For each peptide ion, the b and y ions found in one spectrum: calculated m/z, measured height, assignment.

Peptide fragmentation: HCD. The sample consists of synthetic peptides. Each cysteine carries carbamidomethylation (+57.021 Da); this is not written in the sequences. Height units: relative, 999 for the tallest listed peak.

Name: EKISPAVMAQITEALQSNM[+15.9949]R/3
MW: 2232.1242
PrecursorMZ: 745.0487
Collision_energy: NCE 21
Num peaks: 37
175.119 45 y1
322.154 91 y2
326.148 91 y5++
371.229 45 b3
382.690 91 y6++
418.208 45 y7++
436.197 409 y3
458.261 91 b4
464.252 45 b9++
482.729 45 y8++
523.229 999 y4
528.281 227 b10++
533.253 182 y9++
584.823 318 b11++
589.795 91 y10++
626.351 182 b6
635.347 227 b12++
651.288 999 y5
699.869 272 b13++
725.419 272 b7
735.387 636 b14++
754.863 91 y13++
764.372 636 y6
791.929 409 b15++
835.409 500 y7
855.958 500 b16++
856.460 409 b8
888.443 91 y16++
899.474 182 b17++
927.497 91 b9
964.452 363 y8
988.501 45 y18++
1055.555 227 b10
1065.499 545 y9
1168.639 136 b11
1178.583 136 y10
1469.767 45 b14

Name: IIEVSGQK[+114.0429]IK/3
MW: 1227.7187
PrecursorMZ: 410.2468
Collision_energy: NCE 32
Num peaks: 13
147.113 759 y1
227.175 420 b2
260.197 400 y2
356.218 340 b3
387.727 90 y6++
437.261 60 y7++
485.272 70 b8++
502.335 599 y3
630.393 190 y4
687.415 480 y5
774.447 999 y6
873.515 340 y7
1002.558 80 y8

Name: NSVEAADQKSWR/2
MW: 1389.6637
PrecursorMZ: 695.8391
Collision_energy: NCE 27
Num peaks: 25
175.119 100 y1
202.082 450 b2
301.151 549 b3
361.198 100 y2
410.209 20 y6++
430.193 270 b4
445.728 40 y7++
448.230 290 y3
481.246 160 y8++
501.230 100 b5
545.767 300 y9++
572.267 60 b6
576.325 150 y4
595.302 619 y10++
638.818 400 y11++
704.384 440 y5
815.353 30 b8
819.411 390 y6
890.448 569 y7
943.448 30 b9
961.485 759 y8
1030.480 40 b10
1090.528 999 y9
1189.596 190 y10
1216.559 30 b11

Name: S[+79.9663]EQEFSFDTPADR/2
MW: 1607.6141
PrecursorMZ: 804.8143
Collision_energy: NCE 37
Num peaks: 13
175.119 549 y1
290.146 60 y2
361.183 20 y3
425.107 110 b3
458.236 559 y4
554.149 30 b4
559.283 999 y5
674.310 310 y6
821.379 310 y7
908.411 759 y8
1055.479 589 y9
1184.522 470 y10
1312.580 30 y11

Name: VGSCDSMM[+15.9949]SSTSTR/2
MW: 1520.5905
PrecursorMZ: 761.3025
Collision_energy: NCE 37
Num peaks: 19
157.097 340 b2
175.119 210 y1
244.129 120 b3
276.167 140 y2
363.199 280 y3
404.160 50 b4
464.246 290 y4
519.187 60 b5
551.278 480 y5
606.219 10 b6
638.310 999 y6
639.742 10 y11++
785.346 500 y7
916.386 330 y8
1003.418 460 y9
1118.445 350 y10
1278.476 60 y11
1365.508 10 y12
1422.529 50 y13

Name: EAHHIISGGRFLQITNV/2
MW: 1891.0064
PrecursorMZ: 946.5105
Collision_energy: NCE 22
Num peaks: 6
588.289 999 b5
780.426 999 b14++
830.950 500 b15++
846.471 999 y15++
887.971 999 b16++
1304.732 500 y12

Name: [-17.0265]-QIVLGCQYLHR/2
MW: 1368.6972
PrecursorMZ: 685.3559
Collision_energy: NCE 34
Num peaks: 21
175.119 300 y1
225.123 30 b2
312.178 340 y2
324.192 350 b3
358.696 10 y5++
425.262 200 y3
437.276 120 b4
438.711 110 y6++
467.222 250 y7++
494.297 100 b5
523.764 260 y8++
573.298 50 y9++
588.325 230 y4
654.328 20 b6
716.384 200 y5
782.387 10 b7
876.414 190 y6
933.436 999 y7
945.450 30 b8
1046.520 330 y8
1145.588 30 y9

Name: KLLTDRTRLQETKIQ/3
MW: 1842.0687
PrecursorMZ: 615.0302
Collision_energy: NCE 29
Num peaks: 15
147.076 879 y1
242.186 40 b2
260.160 200 y2
388.255 20 y3
489.303 20 y4
492.801 40 b8++
571.345 90 b5
636.873 230 y10++
677.894 90 b11++
728.418 120 b12++
744.910 40 y12++
792.465 999 b13++
801.452 90 y13++
849.007 589 b14++
857.994 120 y14++